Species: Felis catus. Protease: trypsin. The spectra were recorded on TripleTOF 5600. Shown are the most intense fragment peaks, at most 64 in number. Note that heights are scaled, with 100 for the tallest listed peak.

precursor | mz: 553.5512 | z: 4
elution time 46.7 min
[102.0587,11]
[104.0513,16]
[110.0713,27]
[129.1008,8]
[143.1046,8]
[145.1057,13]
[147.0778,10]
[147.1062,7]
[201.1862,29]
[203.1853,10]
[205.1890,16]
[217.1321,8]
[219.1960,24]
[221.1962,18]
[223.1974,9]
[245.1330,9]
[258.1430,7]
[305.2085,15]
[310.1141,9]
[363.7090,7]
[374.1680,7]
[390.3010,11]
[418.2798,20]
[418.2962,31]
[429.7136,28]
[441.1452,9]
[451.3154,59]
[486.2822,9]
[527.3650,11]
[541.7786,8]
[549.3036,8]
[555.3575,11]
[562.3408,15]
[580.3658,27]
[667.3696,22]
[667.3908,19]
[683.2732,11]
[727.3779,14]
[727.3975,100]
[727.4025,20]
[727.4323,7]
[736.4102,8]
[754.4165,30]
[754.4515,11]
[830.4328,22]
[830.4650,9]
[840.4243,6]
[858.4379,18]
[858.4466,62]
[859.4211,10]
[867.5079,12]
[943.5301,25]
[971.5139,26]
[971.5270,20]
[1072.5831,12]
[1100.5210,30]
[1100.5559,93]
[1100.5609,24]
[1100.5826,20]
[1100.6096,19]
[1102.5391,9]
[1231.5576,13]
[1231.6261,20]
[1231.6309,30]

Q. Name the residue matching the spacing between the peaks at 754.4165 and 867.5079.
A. A difference of 113.0914 is observed; it matches leucine or isoleucine (L/I), residue mass 113.0841.

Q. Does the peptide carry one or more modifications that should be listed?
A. Yes, the peptide has an iTRAQ 8-plex tag on the N-terminus and an iTRAQ 8-plex tag on K14.

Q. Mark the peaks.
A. 104.0513 = M immonium, 110.0713 = H immonium, 310.1141 = int. HGD, 390.3010 = a1+, 418.2962 = b1+, 451.3154 = y1+, 527.3650 = a2+, 541.7786 = b7-H2O++, 549.3036 = precursor-NH3++++, 555.3575 = b2+, 562.3408 = y2-H2O+, 580.3658 = y2+, 667.3908 = y3+, 727.4025 = b4+, 736.4102 = y4-H2O+, 754.4165 = y4+, 840.4243 = b5-H2O+, 858.4466 = b5+, 867.5079 = y5+, 943.5301 = a6+, 971.5270 = b6+, 1100.5609 = b7+, 1231.6261 = b8+

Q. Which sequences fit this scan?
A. (+304.21)-LHGDMLEMILSSEK(+304.21), probability 99%

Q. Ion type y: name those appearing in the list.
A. y1, y2, y3, y4 and y5.